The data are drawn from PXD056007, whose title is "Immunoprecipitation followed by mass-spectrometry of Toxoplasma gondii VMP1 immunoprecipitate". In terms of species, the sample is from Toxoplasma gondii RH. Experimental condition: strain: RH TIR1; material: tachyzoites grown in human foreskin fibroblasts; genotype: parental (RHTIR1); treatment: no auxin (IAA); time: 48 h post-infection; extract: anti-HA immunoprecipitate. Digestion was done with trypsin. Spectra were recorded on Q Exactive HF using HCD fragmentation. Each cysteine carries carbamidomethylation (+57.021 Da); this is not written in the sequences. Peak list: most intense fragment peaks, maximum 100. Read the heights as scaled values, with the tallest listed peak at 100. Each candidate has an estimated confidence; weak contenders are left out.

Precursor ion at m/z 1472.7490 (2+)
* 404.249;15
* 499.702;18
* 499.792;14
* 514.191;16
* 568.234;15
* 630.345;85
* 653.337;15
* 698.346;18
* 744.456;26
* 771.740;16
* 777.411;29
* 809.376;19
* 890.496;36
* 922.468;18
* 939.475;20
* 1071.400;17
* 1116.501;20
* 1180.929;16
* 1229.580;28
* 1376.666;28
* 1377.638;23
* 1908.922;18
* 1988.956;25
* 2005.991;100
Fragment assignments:
- 404.249: y4
- 630.345: y6
- 777.411: y7
- 890.496: y8
- 1908.922: y17
- 2005.991: y18
- 698.346: b8
- 1988.956: y18-NH3
- 568.234: b7-NH3
- 809.376: b9-NH3
- 922.468: b10-NH3
Best hit: AGGEGVNIQLPPNYGDMDLILFPEGSLK
Certainty: 0.90
Alternatives: none
Molecular formula: C132H206N32O42S
Monoisotopic mass: 2943.4688 Da
Mass error: +5.0 ppm
Intensity explained: 59%
Protein: Nucleoredoxin (BN1205_023230, A0A0F7UXJ4)
Protein's organism: Toxoplasma gondii